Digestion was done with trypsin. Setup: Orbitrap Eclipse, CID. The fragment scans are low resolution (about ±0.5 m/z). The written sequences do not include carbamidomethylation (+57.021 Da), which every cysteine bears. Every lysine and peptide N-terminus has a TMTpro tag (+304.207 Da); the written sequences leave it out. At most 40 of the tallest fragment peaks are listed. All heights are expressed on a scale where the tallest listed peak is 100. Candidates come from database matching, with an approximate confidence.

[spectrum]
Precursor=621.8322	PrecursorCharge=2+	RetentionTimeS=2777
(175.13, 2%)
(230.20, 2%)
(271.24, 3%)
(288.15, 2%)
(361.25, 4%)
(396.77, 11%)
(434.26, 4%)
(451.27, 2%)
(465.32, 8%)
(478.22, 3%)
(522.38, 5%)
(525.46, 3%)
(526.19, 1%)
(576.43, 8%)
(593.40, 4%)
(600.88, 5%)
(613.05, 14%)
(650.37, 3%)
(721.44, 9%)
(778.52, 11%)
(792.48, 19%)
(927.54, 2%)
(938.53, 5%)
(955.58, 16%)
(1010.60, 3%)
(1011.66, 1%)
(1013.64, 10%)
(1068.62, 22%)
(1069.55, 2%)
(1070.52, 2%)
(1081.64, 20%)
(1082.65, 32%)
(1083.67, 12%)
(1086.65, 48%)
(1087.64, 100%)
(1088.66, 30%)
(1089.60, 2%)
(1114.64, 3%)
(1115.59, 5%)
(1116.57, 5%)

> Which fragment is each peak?
  175.13 y(1) +R
  451.27 y(3) +YL
  650.37 y(5) +QA
  361.25 y(6)++ +A
  778.52 y(7) +G
  465.32 b(1) +C
  593.40 b(3) +GA
  792.48 b(5) +QA
  955.58 b(6) +Y
  1068.62 b(7) +L
  271.24 y(2)-NH3
  434.26 y(3)-NH3
  938.53 b(6)-NH3
  721.44 y(6) or b(4)
  613.05 parent-H2O++
  1069.55 b(7) isotope

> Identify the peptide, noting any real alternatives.
CGAQAYLR, near certain

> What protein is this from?
DUF7455 domain-containing protein (DEJ51_25125, A0A5P2DPQ9), residues 20 to 27; number of other genes with the same peptide: 4.

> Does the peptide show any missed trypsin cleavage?
No site was missed.

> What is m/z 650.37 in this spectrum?
m/z 650.37 represents y(5), namely the last 5 residues (QAYLR), charge 1+.

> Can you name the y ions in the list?
y1, y3, y5, y6 and y7.